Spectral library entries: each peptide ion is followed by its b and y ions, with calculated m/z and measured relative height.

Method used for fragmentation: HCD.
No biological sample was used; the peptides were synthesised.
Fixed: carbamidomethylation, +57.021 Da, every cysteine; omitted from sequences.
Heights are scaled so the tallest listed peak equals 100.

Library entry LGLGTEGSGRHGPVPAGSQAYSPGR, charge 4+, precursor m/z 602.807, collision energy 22
[
165.100(4%) [y3 2+]
171.113(5%) [b2]
175.119(1%) [y1]
208.616(6%) [y4 2+]
232.140(1%) [y2]
284.197(3%) [b3]
290.148(16%) [y5 2+]
325.666(7%) [y6 2+]
329.193(33%) [y3]
341.218(1%) [b4]
389.696(8%) [y7 2+]
416.225(62%) [y4]
433.212(2%) [y8 2+]
440.234(1%) [b14 3+]
442.266(1%) [b5]
461.723(1%) [y9 2+]
472.585(1%) [b15 3+]
496.264(2%) [b16 3+]
515.271(4%) [b17 3+]
533.275(1%) [b11 2+]
544.281(21%) [b18 3+]
545.767(3%) [y11 2+]
546.282(1%) [y16 3+]
561.786(1%) [b12 2+]
571.309(1%) [b6]
579.289(100%) [y5]
586.968(45%) [b19 3+]
594.299(32%) [y18 3+]
595.302(1%) [y12 2+]
610.647(45%) [b20 3+]
613.307(1%) [y19 3+]
650.326(61%) [y6]
659.847(11%) [b14 2+]
665.001(3%) [b21 3+]
694.012(8%) [b22 3+]
708.373(1%) [b15 2+]
709.010(4%) [y22 3+]
715.362(1%) [b8]
743.892(9%) [b16 2+]
746.705(3%) [y23 3+]
765.712(4%) [y24 3+]
772.402(16%) [b17 2+]
778.384(4%) [y7]
815.918(26%) [b18 2+]
879.948(40%) [b19 2+]
915.466(38%) [b20 2+]
922.438(1%) [y9]
996.998(2%) [b21 2+]
1040.514(1%) [b22 2+]
1065.544(1%) [b11]
1318.686(1%) [b14]
]

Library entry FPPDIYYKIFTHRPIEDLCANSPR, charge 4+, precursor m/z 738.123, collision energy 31
[
175.119(16%) [y1]
245.128(32%) [b2]
272.172(9%) [y2]
352.661(6%) [y6 2+]
359.204(7%) [y3]
473.247(17%) [y4]
522.260(26%) [y13 3+]
544.284(28%) [y5]
570.292(5%) [b5]
673.356(4%) [b16 3+]
685.358(9%) [y17 3+]
693.361(7%) [b11 2+]
704.314(20%) [y6]
714.357(12%) [y12 2+]
733.356(6%) [b6]
782.886(21%) [y13 2+]
794.067(6%) [y19 3+]
817.398(23%) [y7]
826.416(6%) [b20 3+]
831.762(12%) [y20 3+]
833.410(29%) [y14 2+]
864.430(3%) [b21 3+]
870.104(7%) [y21 3+]
888.467(4%) [b14 2+]
893.441(13%) [b22 3+]
902.455(100%) [y22 3+]
906.944(60%) [y15 2+]
934.806(15%) [y23 3+]
963.486(49%) [y16 2+]
1027.534(31%) [y17 2+]
1061.468(4%) [y9]
1109.065(23%) [y18 2+]
1137.598(4%) [b9]
1190.597(19%) [y19 2+]
1271.605(10%) [y11]
1304.652(5%) [y21 2+]
]

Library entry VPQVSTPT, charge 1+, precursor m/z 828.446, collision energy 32
[
197.128(10%) [b2]
217.118(20%) [y2]
318.166(6%) [y3]
325.187(100%) [b3]
405.198(1%) [y4]
424.255(44%) [b4]
504.266(1%) [y5]
511.287(14%) [b5]
612.335(10%) [b6]
632.325(1%) [y6]
709.388(1%) [b7]
729.378(6%) [y7]
]

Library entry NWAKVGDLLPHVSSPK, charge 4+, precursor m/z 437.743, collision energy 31
[
147.113(13%) [y1]
244.166(23%) [y2]
301.130(6%) [b2]
327.682(15%) [y6 2+]
331.198(7%) [y3]
376.208(71%) [y7 2+]
411.224(1%) [b11 3+]
418.230(21%) [y4]
432.751(7%) [y8 2+]
459.601(12%) [y13 3+]
483.280(30%) [y14 3+]
489.293(8%) [y9 2+]
517.298(35%) [y5]
545.307(4%) [y15 3+]
546.806(4%) [y10 2+]
575.317(25%) [y11 2+]
616.333(1%) [b11 2+]
624.851(23%) [y12 2+]
654.357(17%) [y6]
688.898(8%) [y13 2+]
724.417(2%) [y14 2+]
751.410(100%) [y7]
864.494(9%) [y8]
1149.626(5%) [y11]
]

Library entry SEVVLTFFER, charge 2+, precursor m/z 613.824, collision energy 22
[
175.119(4%) [y1]
217.082(81%) [b2]
304.162(5%) [y2]
316.150(94%) [b3]
406.719(2%) [y6 2+]
415.219(52%) [b4]
451.230(16%) [y3]
456.253(2%) [y7 2+]
505.787(17%) [y8 2+]
528.303(23%) [b5]
570.308(1%) [y9 2+]
598.298(34%) [y4]
629.350(10%) [b6]
699.346(86%) [y5]
776.419(2%) [b7]
812.430(100%) [y6]
911.499(72%) [y7]
923.487(1%) [b8]
1010.567(36%) [y8]
1052.530(1%) [b9]
]

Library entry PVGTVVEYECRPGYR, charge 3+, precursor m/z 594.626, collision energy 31
[
175.119(2%) [y1]
197.128(12%) [b2]
254.150(3%) [b3]
338.182(1%) [y2]
355.198(3%) [b4]
404.698(4%) [y6 2+]
454.266(1%) [b5]
469.219(1%) [y7 2+]
492.257(3%) [y4]
550.751(5%) [y8 2+]
615.272(4%) [y9 2+]
664.806(13%) [y10 2+]
682.377(1%) [b7]
714.340(11%) [y11 2+]
764.864(7%) [y12 2+]
793.375(100%) [y13 2+]
808.388(1%) [y6]
842.909(30%) [y14 2+]
]

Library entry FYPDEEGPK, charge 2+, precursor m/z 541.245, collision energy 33
[
147.113(1%) [y1]
244.166(3%) [y2]
301.187(13%) [y3]
311.139(6%) [b2]
386.180(50%) [y7 2+]
430.230(5%) [y4]
467.711(2%) [y8 2+]
559.272(11%) [y5]
674.299(14%) [y6]
771.352(100%) [y7]
934.415(2%) [y8]
]